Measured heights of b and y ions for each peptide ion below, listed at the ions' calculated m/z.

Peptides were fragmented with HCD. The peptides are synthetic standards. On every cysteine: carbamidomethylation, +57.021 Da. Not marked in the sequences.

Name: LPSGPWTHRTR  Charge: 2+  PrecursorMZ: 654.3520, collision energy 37
175.119; 59 [y1]
211.144; 17 [b2]
276.167; 15 [y2]
298.176; 6 [b3]
355.198; 8 [b4]
477.257; 23 [y7++]
505.768; 26 [y8++]
549.284; 18 [y9++]
567.296; 12 [b10++]
569.327; 15 [y4]
597.810; 100 [y10++]
670.374; 6 [y5]
1010.528; 7 [y8]
1097.560; 20 [y9]

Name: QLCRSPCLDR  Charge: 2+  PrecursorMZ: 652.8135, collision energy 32
175.119; 100 [y1]
290.146; 6 [y2]
403.230; 7 [y3]
558.282; 8 [b4]
588.784; 7 [y9++]
645.314; 8 [b5]
660.313; 32 [y5]
747.345; 33 [y6]
1130.508; 79 [b9]

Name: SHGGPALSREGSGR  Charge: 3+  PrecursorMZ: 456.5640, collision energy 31
175.119; 1 [y1]
225.098; 24 [b2]
232.140; 1 [y2]
282.120; 2 [b3]
331.172; 1 [y6++]
339.141; 1 [b4]
374.688; 1 [y7++]
376.194; 2 [y4]
431.230; 1 [y8++]
432.228; 1 [b9++]
466.749; 1 [y9++]
505.237; 1 [y5]
507.231; 1 [b6]
515.275; 6 [y10++]
543.786; 12 [y11++]
572.297; 100 [y12++]
620.315; 1 [b7]
640.826; 1 [y13++]

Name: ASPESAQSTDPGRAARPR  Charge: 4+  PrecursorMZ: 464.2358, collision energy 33
159.076; 14 [b2]
175.119; 4 [y1]
272.172; 2 [y2]
294.179; 84 [y8+++]
366.204; 1 [y10+++]
385.172; 3 [b4]
395.215; 4 [y11+++]
437.901; 5 [y12+++]
440.765; 100 [y8++]
461.580; 6 [y13+++]
490.590; 23 [y14+++]
498.278; 4 [y9++]
533.605; 11 [y15+++]
548.802; 6 [y10++]
560.608; 3 [b17+++]
565.956; 18 [y16+++]
592.318; 22 [y11++]
594.966; 1 [y17+++]
656.347; 11 [y12++]
691.866; 6 [y13++]
735.382; 16 [y14++]
791.882; 1 [b16++]
799.903; 7 [y15++]

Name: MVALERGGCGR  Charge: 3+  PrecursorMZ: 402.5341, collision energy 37
175.119; 30 [y1]
231.116; 10 [b2]
232.140; 7 [y2]
331.661; 22 [y6++]
392.171; 3 [y3]
396.182; 8 [y7++]
449.193; 9 [y4]
452.725; 19 [y8++]
488.243; 100 [y9++]
506.214; 58 [y5]
537.777; 45 [y10++]
544.280; 1 [b5]

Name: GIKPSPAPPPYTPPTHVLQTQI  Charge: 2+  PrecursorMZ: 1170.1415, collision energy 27
260.160; 6 [y2]
361.208; 7 [y3]
396.261; 8 [b4]
483.293; 12 [b5]
489.267; 10 [y4]
602.351; 10 [y5]
651.382; 69 [b7]
748.435; 7 [b8]
819.936; 26 [b16++]
838.478; 13 [y7]
844.954; 29 [y15++]
869.470; 50 [b17++]
926.012; 55 [b18++]
928.999; 10 [y17++]
990.041; 100 [b19++]
1021.041; 61 [y19++]
1040.565; 45 [b20++]
1085.089; 19 [y20++]
1104.594; 64 [b21++]
1105.604; 18 [b11]
1133.631; 71 [y10]
1206.652; 47 [b12]
1234.679; 7 [y11]
1494.795; 13 [y13]
1501.805; 10 [b15]
1591.848; 17 [y14]
1688.901; 62 [y15]
1737.932; 18 [b17]
1851.016; 7 [b18]
1856.990; 13 [y17]

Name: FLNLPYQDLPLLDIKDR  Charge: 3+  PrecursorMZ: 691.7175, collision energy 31
175.119; 11 [y1]
261.160; 27 [b2]
375.203; 58 [b3]
418.241; 6 [y3]
485.290; 10 [y8++]
488.287; 10 [b4]
531.325; 12 [y4]
646.352; 13 [y5]
663.375; 8 [y11++]
793.433; 100 [y13++]
849.975; 15 [y14++]
906.996; 12 [y15++]
969.573; 62 [y8]
1082.657; 8 [y9]
1197.684; 8 [y10]

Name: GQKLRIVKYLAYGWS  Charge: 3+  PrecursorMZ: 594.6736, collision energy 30
106.050; 68 [y1]
186.087; 19 [b2]
292.129; 37 [y2]
494.250; 16 [y8++]
543.843; 26 [b9++]
583.367; 11 [b5]
600.385; 17 [b10++]
635.903; 24 [b11++]
717.435; 37 [b12++]
745.946; 100 [b13++]
795.520; 40 [b7]
798.967; 22 [y13++]
838.985; 21 [b14++]
859.398; 10 [y7]
923.615; 7 [b8]

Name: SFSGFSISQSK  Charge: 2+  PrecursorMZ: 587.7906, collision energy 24
147.113; 2 [y1]
234.145; 6 [y2]
235.108; 47 [b2]
322.140; 12 [b3]
362.203; 3 [y3]
379.161; 4 [b4]
398.714; 3 [y7++]
427.224; 1 [y8++]
449.235; 19 [y4]
470.740; 10 [y9++]
526.230; 4 [b5]
544.275; 5 [y10++]
562.320; 10 [y5]
613.262; 2 [b6]
649.352; 39 [y6]
726.346; 1 [b7]
796.420; 14 [y7]
813.378; 1 [b8]
853.441; 29 [y8]
940.473; 100 [y9]
1028.468; 1 [b10]
1087.542; 1 [y10]